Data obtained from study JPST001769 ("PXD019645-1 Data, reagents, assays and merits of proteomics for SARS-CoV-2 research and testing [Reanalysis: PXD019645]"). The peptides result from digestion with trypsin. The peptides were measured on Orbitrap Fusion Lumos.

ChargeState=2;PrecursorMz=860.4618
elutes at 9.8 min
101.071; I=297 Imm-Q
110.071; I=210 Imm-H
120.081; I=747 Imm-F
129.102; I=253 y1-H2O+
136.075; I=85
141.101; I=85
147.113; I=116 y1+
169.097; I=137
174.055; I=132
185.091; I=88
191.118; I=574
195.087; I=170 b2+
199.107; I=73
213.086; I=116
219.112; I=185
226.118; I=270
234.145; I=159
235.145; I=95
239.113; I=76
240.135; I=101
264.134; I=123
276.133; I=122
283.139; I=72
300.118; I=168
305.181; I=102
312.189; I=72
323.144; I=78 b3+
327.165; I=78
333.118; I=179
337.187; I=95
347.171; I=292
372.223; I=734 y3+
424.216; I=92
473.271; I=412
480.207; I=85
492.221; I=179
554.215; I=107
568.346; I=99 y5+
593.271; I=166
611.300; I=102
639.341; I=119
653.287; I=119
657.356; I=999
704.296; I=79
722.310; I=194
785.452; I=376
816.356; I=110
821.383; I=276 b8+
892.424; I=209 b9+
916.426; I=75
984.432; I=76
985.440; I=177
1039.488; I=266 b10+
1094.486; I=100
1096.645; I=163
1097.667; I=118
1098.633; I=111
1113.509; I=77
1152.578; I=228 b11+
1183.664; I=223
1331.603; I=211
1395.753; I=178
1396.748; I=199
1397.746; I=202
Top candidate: HGQLANEAAFLPVPQK [99%]
Formula: C78H122N22O22
Mass error: -0.8 ppm
Share of listed intensity explained: 30%
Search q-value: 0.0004
Neutral mass: 1718.909 Da
Order not shown by the fragments: H1-G2, L4-A8, P12-V13, P14-Q15